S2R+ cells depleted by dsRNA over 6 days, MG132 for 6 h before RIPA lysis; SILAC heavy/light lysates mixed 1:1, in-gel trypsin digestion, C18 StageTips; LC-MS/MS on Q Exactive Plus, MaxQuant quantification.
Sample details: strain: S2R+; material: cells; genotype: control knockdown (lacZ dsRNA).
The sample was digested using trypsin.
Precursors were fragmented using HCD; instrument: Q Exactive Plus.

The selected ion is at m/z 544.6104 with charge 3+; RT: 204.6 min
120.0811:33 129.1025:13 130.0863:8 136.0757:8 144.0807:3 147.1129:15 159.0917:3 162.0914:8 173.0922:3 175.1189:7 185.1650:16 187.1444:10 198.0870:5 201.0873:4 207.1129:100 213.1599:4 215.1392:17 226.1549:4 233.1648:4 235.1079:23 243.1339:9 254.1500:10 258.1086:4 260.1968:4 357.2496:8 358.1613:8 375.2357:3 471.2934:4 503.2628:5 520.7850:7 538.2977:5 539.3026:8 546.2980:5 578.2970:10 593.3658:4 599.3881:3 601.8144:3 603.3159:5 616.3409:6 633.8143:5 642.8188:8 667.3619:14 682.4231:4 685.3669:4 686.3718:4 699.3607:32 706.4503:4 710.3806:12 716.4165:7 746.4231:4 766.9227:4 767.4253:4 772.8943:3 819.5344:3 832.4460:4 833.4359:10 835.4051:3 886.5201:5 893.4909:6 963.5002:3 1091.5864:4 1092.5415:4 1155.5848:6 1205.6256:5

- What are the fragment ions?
  y(1): 147.11
y(2): 260.20
y(3): 357.25
y(4): 471.29
y(5): 599.39
y(6): 746.42
y(7): 893.49
y(8)++: 520.79
y(9): 1155.58
y(9)++: 578.30
y(10)++: 642.82
y(11)++: 699.36
y(12)++: 772.89
b(2): 235.11
y(1)-H2O: 129.10
y(1)-NH3: 130.09
y(6)-CH4SO: 682.42
y(9)-CH4SO: 1091.59
y(9)-CH4SO++: 546.30
y(10)-H2O++: 633.81
y(11)-CH4SO++: 667.36
a(2): 207.11
internal LE-CO: 215.14
internal LE: 243.13
internal LED: 358.16
Imm-F: 120.08

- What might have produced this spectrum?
  SFLEDFFM[+15.9949]KNPLK
Estimated confidence: confident

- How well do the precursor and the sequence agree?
  Error +1.7 ppm vs. calculated m/z 544.6094.

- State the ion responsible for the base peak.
  m/z 207.1129 is labelled a(2), which refers to the first 2 residues (SF), charge 1+, minus CO.